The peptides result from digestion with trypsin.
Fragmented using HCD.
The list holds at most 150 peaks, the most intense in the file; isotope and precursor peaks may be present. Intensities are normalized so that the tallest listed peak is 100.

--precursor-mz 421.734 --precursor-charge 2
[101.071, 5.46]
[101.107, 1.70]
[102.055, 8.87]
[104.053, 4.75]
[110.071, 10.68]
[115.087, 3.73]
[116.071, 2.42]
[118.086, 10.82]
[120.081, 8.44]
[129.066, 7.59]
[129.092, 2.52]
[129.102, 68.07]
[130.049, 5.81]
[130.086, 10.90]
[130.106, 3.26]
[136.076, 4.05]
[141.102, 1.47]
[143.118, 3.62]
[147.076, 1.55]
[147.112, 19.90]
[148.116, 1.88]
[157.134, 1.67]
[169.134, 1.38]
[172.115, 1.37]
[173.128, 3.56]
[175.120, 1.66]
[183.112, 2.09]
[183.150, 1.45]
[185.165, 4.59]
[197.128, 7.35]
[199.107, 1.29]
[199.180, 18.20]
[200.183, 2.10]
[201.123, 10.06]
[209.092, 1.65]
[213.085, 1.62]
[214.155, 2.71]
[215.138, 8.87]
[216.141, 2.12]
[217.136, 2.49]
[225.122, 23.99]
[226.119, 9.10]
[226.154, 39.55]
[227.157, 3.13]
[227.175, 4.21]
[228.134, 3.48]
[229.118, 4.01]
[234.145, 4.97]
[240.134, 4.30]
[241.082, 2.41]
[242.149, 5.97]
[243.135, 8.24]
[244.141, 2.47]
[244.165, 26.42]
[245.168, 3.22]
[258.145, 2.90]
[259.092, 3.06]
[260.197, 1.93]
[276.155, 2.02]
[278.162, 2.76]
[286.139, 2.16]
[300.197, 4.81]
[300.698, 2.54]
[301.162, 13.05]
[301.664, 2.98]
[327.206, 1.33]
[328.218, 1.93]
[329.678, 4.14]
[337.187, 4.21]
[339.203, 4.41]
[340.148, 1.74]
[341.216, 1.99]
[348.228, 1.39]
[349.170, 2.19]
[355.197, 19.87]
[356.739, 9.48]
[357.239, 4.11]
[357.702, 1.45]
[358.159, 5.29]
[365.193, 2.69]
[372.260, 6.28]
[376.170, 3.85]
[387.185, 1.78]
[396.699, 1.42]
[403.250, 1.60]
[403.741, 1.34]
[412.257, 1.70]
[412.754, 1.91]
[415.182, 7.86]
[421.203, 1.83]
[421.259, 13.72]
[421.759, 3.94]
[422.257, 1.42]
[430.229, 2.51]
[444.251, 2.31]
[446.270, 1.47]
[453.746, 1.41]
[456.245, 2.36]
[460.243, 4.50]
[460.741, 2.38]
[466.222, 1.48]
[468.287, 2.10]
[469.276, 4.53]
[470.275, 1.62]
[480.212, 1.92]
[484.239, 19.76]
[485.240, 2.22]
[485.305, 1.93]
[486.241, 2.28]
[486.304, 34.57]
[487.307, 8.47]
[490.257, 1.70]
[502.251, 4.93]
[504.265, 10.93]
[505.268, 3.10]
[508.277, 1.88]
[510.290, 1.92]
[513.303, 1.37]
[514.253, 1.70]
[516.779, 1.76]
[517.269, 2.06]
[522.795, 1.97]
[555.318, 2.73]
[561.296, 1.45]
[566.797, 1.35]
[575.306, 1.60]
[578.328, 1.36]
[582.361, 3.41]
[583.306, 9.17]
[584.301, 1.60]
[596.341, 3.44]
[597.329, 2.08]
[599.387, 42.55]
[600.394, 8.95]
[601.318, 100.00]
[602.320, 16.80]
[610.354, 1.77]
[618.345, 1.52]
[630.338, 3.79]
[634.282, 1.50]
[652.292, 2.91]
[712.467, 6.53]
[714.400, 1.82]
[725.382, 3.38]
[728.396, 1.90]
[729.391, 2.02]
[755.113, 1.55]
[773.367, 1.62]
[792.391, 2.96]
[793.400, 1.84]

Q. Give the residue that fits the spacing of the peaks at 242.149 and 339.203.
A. The difference is 97.054, which corresponds to proline (P), residue mass 97.053.

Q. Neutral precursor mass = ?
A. It comes to 841.453 Da, via (m/z − 1.00728) × 2.

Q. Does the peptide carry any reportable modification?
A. None.

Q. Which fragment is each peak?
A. 118.086 [y1], 376.170 [y3], 504.265 [y4], 601.318 [y5], 301.162 [y5++], 714.400 [y6], 357.702 [y6++], 129.066 [b2], 242.149 [b3], 339.203 [b4], 596.341 [b6], 725.382 [b7], 229.118 [y2-H2O], 358.159 [y3-H2O], 583.306 [y5-H2O], 578.328 [b6-H2O], 101.071 [a2], 214.155 [a3], 337.187 [internal PKE-H2O], 355.197 [internal PKE], 387.185 [internal KEE], 484.239 [internal PKEE], 101.107 [imm(K)], 102.055 [imm(E)], 301.664 [y5++ isotope], 485.240 [internal PKEE isotope], 505.268 [y4 isotope], 602.320 [y5 isotope]

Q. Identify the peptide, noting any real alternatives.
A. AGIPKEEV 0.99

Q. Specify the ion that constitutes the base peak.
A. m/z 601.318 is due to y5, that is, the last 5 residues (PKEEV), charge 1+.

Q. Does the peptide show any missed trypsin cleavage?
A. 1, located after K5.

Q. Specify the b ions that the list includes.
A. b2, b3, b4, b6 and b7.